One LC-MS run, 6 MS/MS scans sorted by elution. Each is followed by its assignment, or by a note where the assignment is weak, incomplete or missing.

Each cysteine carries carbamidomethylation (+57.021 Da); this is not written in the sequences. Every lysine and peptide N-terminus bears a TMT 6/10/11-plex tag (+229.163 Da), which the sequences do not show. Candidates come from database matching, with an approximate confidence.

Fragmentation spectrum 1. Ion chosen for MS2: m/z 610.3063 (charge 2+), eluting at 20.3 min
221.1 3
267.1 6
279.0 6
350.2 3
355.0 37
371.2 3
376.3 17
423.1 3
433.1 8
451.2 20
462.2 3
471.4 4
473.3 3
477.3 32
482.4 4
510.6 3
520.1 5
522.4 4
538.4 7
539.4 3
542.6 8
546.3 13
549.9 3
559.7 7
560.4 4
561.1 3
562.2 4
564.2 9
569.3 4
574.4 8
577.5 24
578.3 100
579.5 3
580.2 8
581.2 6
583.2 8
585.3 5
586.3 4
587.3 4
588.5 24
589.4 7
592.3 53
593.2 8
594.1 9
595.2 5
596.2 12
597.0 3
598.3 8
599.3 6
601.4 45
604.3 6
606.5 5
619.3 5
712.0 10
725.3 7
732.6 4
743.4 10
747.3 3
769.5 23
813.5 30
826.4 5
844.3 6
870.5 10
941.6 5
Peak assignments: 619.3: y5, 747.3: y6 +Q, 473.3: b3 +ADG, 451.2: y8-H2O^2+, 583.2: b4-H2O
Putative peptide: ADGQNIGCR, 80%

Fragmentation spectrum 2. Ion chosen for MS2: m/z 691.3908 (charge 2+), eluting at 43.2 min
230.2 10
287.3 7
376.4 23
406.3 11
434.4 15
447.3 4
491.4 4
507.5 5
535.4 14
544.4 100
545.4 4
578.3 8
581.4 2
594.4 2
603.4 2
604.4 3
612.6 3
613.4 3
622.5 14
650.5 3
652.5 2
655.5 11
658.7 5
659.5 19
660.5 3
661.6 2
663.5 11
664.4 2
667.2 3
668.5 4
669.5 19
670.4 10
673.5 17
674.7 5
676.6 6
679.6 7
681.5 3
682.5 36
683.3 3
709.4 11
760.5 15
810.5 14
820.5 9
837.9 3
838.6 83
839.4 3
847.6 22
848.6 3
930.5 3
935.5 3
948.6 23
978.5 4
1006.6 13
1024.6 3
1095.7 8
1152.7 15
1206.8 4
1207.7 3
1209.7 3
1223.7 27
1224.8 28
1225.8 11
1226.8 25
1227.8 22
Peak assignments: 376.4: y1 +K, 447.3: y2 +A, 544.4: y3 +P, 673.5: y4 +E, 760.5: y5 +S, 847.6: y6 +S, 948.6: y7 +T, 1095.7: y8 +F, 287.3: b1 +G, 434.4: b2 +F, 535.4: b3 +T, 622.5: b4 +S, 709.4: b5 +S, 838.6: b6 +E, 935.5: b7 +P, 1006.6: b8 +A, 655.5: y4-H2O, 604.4: b4-H2O, 820.5: b6-H2O, 406.3: a2, 507.5: a3, 594.4: a4, 681.5: a5, 810.5: a6, 682.5: prec-H2O^2+, 545.4: y3 isotope, 839.4: b6 isotope, 848.6: y6 isotope
Putative peptide: GFTSSEPAK, 99%
Monoisotopic mass: 1380.7655 Da | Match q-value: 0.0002

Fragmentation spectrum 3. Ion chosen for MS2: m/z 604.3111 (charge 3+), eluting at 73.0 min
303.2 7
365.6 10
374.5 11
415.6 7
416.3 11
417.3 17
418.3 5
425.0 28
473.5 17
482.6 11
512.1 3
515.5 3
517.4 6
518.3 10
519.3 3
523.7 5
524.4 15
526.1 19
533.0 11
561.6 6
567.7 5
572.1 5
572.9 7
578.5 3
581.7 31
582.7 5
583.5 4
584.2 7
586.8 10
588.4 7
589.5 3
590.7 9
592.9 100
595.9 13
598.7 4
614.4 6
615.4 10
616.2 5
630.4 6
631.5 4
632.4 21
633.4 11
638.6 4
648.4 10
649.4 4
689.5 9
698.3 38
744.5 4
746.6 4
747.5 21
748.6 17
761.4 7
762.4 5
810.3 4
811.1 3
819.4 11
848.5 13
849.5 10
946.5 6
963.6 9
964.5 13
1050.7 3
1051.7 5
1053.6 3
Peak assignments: 303.2: y2 +QR, 417.3: y3 +N, 518.3: y4 +T, 632.4: y5 +N, 761.4: y6 +E, 533.0: y9^2+ +TDS, 648.4: b4, 747.5: b5 +V, 374.5: b5^2+, 963.6: b7 +TD, 1050.7: b8 +S, 526.1: b8^2+, 590.7: b9^2+ +E, 698.3: b11^2+ +NT, 614.4: y5-H2O, 615.4: y5-NH3, 946.5: y8-NH3, 630.4: b4-H2O, 425.0: y7^2+ or b6^2+, 473.5: b7-H2O^2+ or y8-H2O^2+, 482.6: b7^2+ or y8^2+, 848.5: b6 or y7, 418.3: y3 isotope, 519.3: y4 isotope, 616.2: y5-NH3 isotope, 633.4: y5 isotope, 649.4: b4 isotope
Putative peptide: FIASVTDSENTNQR, 99%
Monoisotopic mass: 1809.9060 Da | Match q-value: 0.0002

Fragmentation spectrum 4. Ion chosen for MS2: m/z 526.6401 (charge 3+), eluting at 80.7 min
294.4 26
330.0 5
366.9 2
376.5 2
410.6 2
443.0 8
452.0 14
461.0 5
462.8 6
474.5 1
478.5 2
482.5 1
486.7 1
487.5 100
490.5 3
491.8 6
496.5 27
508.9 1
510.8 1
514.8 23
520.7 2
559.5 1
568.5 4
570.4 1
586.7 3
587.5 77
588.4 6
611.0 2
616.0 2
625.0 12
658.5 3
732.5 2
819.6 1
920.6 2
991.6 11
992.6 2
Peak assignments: 376.5: y1 +K, 490.5: y2 +N, 587.5: y3 +P, 294.4: y3^2+, 658.5: y4 +A, 330.0: y4^2+, 732.5: b6, 819.6: b7 +S, 920.6: b8 +T, 461.0: b8^2+, 991.6: b9 +A, 496.5: b9^2+, 452.0: b8-H2O^2+, 487.5: b9-H2O^2+, 520.7: prec-H2O^3+, 588.4: y3 isotope, 992.6: b9 isotope
Putative peptide: GAGLGFSTAPNK, 99%
Monoisotopic mass: 1576.8979 Da | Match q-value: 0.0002

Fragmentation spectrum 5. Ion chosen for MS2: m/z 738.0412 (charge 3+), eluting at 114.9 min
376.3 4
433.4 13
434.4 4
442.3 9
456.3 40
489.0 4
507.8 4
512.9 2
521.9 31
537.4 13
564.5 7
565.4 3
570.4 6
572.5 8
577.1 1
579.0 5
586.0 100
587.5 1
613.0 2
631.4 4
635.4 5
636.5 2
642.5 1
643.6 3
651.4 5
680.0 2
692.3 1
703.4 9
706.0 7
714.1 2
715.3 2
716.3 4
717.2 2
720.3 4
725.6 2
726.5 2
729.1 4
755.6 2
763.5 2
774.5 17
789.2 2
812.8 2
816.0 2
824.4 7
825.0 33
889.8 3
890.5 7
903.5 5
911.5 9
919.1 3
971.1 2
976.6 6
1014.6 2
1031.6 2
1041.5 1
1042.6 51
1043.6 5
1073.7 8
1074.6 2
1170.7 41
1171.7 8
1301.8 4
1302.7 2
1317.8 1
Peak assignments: 631.4: y5, 976.6: y8 +PFT, 489.0: y8^2+, 1073.7: y9 +P, 537.4: y9^2+, 1170.7: y10 +P, 586.0: y10^2+, 1301.8: y11 +M, 651.4: y11^2+, 755.6: y13^2+ +AH, 703.4: b5, 774.5: b6 +A, 911.5: b7 +H, 456.3: b7^2+, 1042.6: b8 +M, 521.9: b8^2+, 570.4: b9^2+ +P, 1043.6: b8 isotope, 1074.6: y9 isotope, 1171.7: y10 isotope, 1302.7: y11 isotope
Putative peptide: GSEAEAHMPPPFTPYVPR, 90%
Monoisotopic mass: 2211.0986 Da | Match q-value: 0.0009

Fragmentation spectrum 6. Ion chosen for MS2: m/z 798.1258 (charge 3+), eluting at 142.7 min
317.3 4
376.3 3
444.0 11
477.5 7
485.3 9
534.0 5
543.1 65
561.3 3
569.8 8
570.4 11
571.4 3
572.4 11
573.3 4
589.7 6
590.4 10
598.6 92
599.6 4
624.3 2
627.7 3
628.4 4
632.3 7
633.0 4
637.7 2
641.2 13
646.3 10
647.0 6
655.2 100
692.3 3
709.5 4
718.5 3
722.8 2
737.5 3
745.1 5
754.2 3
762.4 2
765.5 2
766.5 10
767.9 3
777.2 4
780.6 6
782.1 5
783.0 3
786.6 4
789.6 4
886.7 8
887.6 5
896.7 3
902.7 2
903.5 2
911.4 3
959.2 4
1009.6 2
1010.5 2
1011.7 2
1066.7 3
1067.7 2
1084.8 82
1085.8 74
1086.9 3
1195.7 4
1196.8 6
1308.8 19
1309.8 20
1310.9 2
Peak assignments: 376.3: y1 +K, 477.5: y2 +T, 590.4: y3 +L, 718.5: y4 +Q, 789.6: y5 +A, 886.7: y6 +P, 444.0: y6^2+, 1084.8: y8 +PT, 543.1: y8^2+, 317.3: b1 +S, 485.3: b3 +PA, 572.4: b4 +S, 896.7: b7 +PLN, 1195.7: b10 +NQG, 598.6: b10^2+, 1308.8: b11 +I, 655.2: b11^2+, 754.2: b13^2+ +PT, 1066.7: y8-H2O, 646.3: b11-H2O^2+ or b11-NH3^2+, 573.3: b4 isotope, 887.6: y6 isotope
Putative peptide: SPASPLNNQGIPTPAQLTK, 99%
Monoisotopic mass: 2391.3528 Da | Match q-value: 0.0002

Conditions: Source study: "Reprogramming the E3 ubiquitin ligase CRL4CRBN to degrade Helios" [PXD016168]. The sample derives from Homo sapiens. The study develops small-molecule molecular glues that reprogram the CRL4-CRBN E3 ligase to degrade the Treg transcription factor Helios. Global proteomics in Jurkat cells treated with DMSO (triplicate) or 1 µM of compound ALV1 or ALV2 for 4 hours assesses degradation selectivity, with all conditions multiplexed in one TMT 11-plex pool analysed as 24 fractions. Conditions of this sample: run type: fraction series; strain: Jurkat; material: cells; health: T-cell acute lymphoblastic leukemia cell line; time: 4 hours; tmt channels: vehicle (DMSO) x3, ALV1 1 µM, ALV2 1 µM; fraction: 20. The digesting enzyme was trypsin. Instrument: Orbitrap Fusion Lumos (fragmentation by CID). Fragment masses are of low resolution, good to about 0.5 m/z.